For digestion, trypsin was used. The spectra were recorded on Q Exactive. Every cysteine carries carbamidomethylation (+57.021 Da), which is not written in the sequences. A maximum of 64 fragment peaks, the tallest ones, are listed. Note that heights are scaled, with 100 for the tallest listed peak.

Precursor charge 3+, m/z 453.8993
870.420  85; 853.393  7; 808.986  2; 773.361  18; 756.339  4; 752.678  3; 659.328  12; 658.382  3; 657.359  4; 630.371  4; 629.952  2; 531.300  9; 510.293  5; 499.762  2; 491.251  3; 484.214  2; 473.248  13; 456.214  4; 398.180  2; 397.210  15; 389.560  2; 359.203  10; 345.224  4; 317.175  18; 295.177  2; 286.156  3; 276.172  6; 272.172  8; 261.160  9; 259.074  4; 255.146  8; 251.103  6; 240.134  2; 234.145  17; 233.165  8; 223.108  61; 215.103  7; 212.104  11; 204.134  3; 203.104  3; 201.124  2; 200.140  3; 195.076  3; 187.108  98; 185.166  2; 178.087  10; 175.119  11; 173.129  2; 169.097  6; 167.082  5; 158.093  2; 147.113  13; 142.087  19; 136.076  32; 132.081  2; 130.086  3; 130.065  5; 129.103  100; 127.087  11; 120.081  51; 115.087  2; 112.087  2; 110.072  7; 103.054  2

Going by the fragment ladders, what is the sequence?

The precursor sits at m/z 453.8993 with charge 3+, so the neutral mass is 1358.676 Da.

y series, reading in from the C-terminus, initial value water plus a proton (19.018):
y1 175.119: +156.101 = R
y2 272.172: +97.053 = P
y3 359.203: +87.031 = S
y4 473.248: +114.045 = N
y5 659.328: +186.080 = W
y6 773.361: +114.033 = N
y7 870.420: +97.059 = P
Subtract the last y ion from the whole peptide (MH+): 489.26 = residues not identified by this step

These steps get as far as {489.26}PNWNSPR, leaving the gaps open.

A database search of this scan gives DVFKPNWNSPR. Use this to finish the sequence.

DVFK weighs 489.259, for the gap of 489.26.
The peptide's calculated mass is 1358.673 Da.

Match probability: 99%
Interpreted peaks:
175.119	y1 +R
272.172	y2 +P
359.203	y3 +S
473.248	y4 +N
659.328	y5 +W
773.361	y6 +N
870.420	y7 +P
499.762	y8^2+ +K
215.103	b2 +DV
158.093	y1-17
255.146	y2-17
756.339	y6-17
853.393	y7-17
491.251	y8-17^2+
187.108	a2
212.104	PN internal
276.172	FK internal
398.180	PNW internal
112.087	immonium R-17
120.081	immonium F